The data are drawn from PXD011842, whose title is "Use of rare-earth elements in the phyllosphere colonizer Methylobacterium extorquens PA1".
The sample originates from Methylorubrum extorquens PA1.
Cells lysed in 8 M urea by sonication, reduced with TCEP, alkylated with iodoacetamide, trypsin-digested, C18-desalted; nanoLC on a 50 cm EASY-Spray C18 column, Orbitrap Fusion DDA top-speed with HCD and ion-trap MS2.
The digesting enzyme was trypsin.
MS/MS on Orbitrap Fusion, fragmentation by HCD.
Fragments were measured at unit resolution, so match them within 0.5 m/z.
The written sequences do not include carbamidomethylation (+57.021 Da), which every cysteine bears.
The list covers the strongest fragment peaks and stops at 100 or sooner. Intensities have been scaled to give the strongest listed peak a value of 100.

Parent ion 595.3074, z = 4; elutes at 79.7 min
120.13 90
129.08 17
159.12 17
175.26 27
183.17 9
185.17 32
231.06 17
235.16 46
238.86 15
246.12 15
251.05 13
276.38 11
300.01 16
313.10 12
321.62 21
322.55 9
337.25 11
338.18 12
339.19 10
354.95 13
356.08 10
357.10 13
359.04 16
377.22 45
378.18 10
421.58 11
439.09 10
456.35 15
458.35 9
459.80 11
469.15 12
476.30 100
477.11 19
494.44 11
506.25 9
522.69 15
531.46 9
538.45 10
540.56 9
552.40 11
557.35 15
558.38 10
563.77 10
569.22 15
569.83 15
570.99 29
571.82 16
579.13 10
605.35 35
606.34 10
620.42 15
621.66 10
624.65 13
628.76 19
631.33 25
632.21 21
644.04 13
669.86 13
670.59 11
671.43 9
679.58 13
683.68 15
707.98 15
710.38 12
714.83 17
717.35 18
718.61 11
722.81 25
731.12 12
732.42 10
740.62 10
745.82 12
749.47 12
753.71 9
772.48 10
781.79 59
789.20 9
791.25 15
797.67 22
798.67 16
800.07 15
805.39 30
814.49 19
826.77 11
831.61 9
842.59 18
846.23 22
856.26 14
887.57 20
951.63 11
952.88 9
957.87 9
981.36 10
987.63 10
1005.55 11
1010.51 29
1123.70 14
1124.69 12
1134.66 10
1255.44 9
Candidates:
1. IVKDDVFTSIHIEEFEVMAR	0.99
Precursor mass error: +0.7 ppm | Explained intensity: 37% | Bond coverage: 12 of 19 | Taxon: Methylorubrum extorquens | Observed mass: 2377.200 Da | Order not shown by the fragments: I1-D4, D5-F7, I10-H11, E14-F15
Labelled peaks:
y4+ 476.30
immonium F 120.13
y13++ 781.79
y3+ 377.22
y5+ 605.35
a2+ 185.17
b14-H2O++ or b14-NH3++ 805.39
y8+ 1010.51
y1+ 175.26
b15++ 887.57
y4+ 13C 477.11
b4+ 456.35
y4++ 238.86
y2+ 246.12
y9+ 1123.70
b13++ 749.47
y12++ 731.12
y9+ 13C 1124.69
b9+ 1005.55
b8++ 459.80
y3+ 13C 378.18
y5+ 13C 606.34